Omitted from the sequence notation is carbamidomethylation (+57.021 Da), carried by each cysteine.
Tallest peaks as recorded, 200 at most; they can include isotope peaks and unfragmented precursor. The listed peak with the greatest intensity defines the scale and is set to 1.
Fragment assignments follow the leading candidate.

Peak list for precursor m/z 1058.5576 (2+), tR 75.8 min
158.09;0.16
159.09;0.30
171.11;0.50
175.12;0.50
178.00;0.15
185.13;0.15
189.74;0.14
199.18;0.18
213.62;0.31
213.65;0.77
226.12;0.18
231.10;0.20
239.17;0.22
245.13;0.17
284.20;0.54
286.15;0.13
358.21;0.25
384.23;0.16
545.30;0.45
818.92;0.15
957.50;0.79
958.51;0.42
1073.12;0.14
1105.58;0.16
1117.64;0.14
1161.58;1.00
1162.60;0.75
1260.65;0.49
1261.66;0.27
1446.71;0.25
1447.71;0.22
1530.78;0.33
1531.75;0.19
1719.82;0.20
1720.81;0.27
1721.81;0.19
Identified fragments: 175.12 = y1, 545.30 = y4, 957.50 = y8, 1161.58 = y10, 1260.65 = y11, 1446.71 = y12, 1719.82 = y15, 171.11 = b2, 284.20 = b3, 158.09 = y1-NH3, 286.15 = y2-H2O, 1530.78 = y13-NH3, 185.13 = internal AL, 245.13 = internal FP, 159.09 = immonium W, 1261.66 = y11 isotope, 1447.71 = y12 isotope, 1720.81 = y15 isotope, 1721.81 = y15 2nd isotope
Best hit: VALIDGTWVGFPTVDQIER (prob. 90%)
Modified residues: none
Theoretical neutral mass: 2115.1001 Da
Matched intensity: 60%
Organism: Mycobacterium tuberculosis
Neutral mass: 2115.101 Da
Stretches of unproven order: V1-A2, D5-T7, G10-F11, P12-D15, Q16-E18

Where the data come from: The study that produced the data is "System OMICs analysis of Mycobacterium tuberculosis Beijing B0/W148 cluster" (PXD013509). Source organism: Mycobacterium tuberculosis. Experimental condition: material: cells; medium: Middlebrook 7H9 with OADC; extract: whole-cell lysate, in-gel trypsin digest. The peptides come from proteins digested with trypsin. The spectra were recorded on Q Exactive.